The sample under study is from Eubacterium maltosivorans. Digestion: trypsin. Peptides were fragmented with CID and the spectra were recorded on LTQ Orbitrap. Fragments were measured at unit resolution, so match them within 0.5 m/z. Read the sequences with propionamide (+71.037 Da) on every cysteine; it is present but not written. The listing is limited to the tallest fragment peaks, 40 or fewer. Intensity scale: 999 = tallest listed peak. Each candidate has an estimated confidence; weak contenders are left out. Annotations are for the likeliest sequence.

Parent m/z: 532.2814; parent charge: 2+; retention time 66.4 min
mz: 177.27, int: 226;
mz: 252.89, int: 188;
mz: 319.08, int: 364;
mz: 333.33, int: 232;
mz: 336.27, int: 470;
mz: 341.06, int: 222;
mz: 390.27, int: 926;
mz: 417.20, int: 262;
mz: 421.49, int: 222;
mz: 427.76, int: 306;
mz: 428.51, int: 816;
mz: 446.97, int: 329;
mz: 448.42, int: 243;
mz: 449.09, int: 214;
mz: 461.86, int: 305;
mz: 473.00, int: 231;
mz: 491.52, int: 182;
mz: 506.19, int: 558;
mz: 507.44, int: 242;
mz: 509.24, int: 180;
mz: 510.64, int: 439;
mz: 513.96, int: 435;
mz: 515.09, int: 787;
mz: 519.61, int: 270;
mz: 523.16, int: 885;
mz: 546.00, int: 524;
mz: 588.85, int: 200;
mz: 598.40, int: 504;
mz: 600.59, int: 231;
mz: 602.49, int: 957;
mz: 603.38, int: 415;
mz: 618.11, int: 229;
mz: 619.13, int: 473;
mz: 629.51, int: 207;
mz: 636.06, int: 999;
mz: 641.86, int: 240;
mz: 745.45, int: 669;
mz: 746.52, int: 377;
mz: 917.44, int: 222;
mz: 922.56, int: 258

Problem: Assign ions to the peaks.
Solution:
  745.45 y7+
  506.19 b5-NH3+
  598.40 y6+
  746.52 y7+ isotope
  319.08 b3+
  446.97 y8++
  917.44 b9+
  449.09 b4-NH3+

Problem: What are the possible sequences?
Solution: NGFM[Oxidation]GIPIAK
Estimated probability: 0.99

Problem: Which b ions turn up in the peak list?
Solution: b3 and b9.

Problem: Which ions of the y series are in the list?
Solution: y6, y7 and y8.

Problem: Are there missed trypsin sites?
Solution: None.